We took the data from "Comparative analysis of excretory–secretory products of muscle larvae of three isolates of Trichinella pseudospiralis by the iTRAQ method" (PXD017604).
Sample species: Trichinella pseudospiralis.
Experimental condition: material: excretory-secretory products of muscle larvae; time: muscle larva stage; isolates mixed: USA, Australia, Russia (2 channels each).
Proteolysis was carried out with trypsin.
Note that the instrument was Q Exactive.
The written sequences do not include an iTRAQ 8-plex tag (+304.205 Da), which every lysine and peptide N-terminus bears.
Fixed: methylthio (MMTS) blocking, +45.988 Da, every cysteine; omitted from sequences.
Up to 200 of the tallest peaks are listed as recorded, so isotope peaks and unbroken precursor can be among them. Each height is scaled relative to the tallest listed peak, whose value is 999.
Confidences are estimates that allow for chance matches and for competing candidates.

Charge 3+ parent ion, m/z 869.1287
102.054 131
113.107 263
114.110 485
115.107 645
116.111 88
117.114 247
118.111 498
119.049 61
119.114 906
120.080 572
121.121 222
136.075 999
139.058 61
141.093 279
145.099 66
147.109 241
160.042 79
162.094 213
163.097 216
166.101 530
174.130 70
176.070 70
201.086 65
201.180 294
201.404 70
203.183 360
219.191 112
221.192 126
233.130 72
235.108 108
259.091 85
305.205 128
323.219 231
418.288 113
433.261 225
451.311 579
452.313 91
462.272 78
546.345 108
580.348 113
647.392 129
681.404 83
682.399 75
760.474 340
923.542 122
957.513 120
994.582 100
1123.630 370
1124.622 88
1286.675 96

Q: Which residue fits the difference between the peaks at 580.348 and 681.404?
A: That is a gap of 101.056, so it matches threonine (T) (residue mass 101.048).

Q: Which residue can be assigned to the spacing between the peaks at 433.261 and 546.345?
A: It works out to 113.084, which fits leucine or isoleucine (L/I) (residue mass 113.084).

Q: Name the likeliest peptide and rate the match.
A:
1. QLTIYAEYFGSAEFTEK [0.99]

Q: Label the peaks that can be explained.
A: 451.311 [y1 +K], 580.348 [y2 +E], 681.404 [y3 +T], 957.513 [y5 +EF], 433.261 [b1 +Q], 546.345 [b2 +L], 647.392 [b3 +T], 760.474 [b4 +I], 923.542 [b5 +Y], 994.582 [b6 +A], 1123.630 [b7 +E], 1286.675 [b8 +Y], 201.086 [int(AE)], 102.054 [imm E], 136.075 [imm Y], 113.107 [reporter], 114.110 [reporter], 115.107 [reporter], 116.111 [reporter], 117.114 [reporter], 118.111 [reporter], 119.114 [reporter], 121.121 [reporter], 452.313 [y1 iso1]

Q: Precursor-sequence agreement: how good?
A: Taking 869.1264 as the calculated m/z, the error equals +2.7 ppm.

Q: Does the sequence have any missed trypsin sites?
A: Missed cleavages: none.

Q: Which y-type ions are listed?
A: y1, y2, y3 and y5.

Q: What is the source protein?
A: Protein piccolo (Pclo, A0A0V1JVA6), residues 300 to 316 (not unique: other genes encoding it, 3).